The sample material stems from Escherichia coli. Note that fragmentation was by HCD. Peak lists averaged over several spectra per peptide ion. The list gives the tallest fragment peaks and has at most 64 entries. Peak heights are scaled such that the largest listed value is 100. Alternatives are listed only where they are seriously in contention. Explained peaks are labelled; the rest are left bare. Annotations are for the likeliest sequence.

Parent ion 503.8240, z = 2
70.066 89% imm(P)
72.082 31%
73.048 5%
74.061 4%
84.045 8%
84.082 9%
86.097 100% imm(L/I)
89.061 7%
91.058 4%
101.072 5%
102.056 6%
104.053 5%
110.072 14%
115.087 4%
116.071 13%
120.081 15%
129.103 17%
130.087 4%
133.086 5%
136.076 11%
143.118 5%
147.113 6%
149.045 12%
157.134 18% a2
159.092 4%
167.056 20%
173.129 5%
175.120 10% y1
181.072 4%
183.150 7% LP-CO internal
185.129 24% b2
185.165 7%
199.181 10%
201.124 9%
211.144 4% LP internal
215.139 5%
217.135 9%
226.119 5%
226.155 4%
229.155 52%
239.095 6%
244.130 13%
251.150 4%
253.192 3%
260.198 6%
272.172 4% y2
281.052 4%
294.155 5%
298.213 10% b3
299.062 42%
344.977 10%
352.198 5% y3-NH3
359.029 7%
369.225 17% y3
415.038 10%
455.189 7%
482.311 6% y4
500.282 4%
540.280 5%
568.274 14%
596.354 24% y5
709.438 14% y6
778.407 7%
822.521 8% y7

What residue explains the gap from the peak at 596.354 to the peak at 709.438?
Between the peaks lies a gap of 113.084, matching leucine or isoleucine (L/I), for which the residue mass is 113.084.

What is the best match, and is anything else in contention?
ALLINLPPR - almost certain, 99%